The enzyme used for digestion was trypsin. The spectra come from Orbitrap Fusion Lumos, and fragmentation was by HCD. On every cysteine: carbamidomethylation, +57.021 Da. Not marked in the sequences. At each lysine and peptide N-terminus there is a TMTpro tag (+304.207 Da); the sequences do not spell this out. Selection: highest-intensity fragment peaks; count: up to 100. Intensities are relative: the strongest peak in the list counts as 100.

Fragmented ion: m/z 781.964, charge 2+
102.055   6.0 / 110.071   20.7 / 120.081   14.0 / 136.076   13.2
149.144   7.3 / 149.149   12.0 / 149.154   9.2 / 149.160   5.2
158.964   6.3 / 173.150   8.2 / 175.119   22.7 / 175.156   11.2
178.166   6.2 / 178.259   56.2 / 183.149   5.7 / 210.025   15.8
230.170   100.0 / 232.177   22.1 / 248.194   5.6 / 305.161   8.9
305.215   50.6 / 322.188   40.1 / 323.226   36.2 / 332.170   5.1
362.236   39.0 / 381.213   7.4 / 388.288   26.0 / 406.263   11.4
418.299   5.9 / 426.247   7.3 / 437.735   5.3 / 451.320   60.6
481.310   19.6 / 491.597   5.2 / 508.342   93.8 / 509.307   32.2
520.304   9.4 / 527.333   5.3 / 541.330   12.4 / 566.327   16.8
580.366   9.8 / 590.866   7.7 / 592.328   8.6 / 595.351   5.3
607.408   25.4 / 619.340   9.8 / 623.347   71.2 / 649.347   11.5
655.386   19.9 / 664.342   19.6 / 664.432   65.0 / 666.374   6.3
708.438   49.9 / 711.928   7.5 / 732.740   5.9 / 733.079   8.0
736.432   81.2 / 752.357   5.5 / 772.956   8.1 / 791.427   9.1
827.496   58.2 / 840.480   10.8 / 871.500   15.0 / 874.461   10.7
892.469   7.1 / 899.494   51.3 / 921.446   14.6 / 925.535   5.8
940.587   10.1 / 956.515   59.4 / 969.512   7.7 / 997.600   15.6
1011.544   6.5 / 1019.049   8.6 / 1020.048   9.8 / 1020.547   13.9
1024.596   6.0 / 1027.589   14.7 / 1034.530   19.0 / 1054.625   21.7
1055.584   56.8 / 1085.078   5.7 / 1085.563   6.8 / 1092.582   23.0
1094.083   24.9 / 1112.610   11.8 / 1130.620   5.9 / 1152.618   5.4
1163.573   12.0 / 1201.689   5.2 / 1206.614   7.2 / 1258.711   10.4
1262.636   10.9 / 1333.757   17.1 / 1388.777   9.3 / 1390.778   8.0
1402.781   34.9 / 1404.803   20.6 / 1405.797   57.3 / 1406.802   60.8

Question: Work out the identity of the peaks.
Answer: {"451.32": "y1", "508.34": "y2", "607.41": "y3", "664.43": "y4", "827.50": "y5", "940.59": "y6", "997.60": "y7", "1054.63": "y8", "1201.69": "y9", "362.24": "b1", "509.31": "b2", "566.33": "b3", "623.35": "b4", "736.43": "b5", "899.49": "b6", "956.52": "b7", "1055.58": "b8", "1112.61": "b9", "481.31": "a2", "595.35": "a4", "708.44": "a5", "871.50": "a6", "1027.59": "a8", "772.96": "precursor-H2O++", "120.08": "imm. F", "136.08": "imm. Y", "305.22": "whole tag"}

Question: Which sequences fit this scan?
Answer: GFGGIYGVGK
Probability correct: 99%
Could also be: none in contention
Probably mixed in: EGQTATFVCELSHEK/3 at m/z 782.08, with y2 580.37, b3 619.34, b5 791.43, b6 892.47, y7 1206.61